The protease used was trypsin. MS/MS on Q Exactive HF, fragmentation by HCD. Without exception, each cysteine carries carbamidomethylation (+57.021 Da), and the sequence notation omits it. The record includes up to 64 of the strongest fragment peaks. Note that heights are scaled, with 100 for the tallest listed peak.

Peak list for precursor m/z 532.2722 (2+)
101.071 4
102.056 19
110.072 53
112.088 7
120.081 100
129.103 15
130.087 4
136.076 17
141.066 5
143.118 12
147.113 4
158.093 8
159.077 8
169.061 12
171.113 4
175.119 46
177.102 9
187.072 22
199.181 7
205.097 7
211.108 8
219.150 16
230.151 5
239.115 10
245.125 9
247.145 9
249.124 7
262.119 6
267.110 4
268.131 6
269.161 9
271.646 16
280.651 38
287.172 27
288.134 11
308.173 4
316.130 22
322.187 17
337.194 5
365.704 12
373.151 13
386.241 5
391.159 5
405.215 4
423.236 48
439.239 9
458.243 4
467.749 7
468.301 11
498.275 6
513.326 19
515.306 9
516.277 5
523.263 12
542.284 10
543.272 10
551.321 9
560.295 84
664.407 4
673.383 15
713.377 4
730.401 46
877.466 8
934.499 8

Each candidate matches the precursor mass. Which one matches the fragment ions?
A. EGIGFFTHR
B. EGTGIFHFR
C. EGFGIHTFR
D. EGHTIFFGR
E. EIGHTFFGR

EGFGIHTFR, candidate C.

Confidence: very strong, 99%
Interpreted peaks: 102.06 = a1 | 110.07 = H immonium | 112.09 = R-NH3 immonium | 120.08 = F immonium | 143.12 = GI-CO internal | 158.09 = y1-NH3 | 159.08 = a2 | 169.06 = b2-H2O | 171.11 = GI internal | 175.12 = y1 | 177.10 = GF-CO internal | 187.07 = b2 | 205.10 = GF internal | 239.12 = HT internal | 249.12 = TF internal | 262.12 = GFG internal | 271.65 = y4-H2O++ | 280.65 = y4++ | 308.17 = GIH internal | 316.13 = b3-H2O | 322.19 = y2 | 337.19 = y5++ | 365.70 = y6++ | 373.15 = b4-H2O | 391.16 = b4 | 423.24 = y3 | 439.24 = y7++ | 467.75 = y8++ | 523.26 = precursor-H2O++ | 542.28 = y4-H2O | 543.27 = y4-NH3 | 560.30 = y4 | 673.38 = y5 | 713.38 = y6-NH3 | 730.40 = y6 | 877.47 = y7 | 934.50 = y8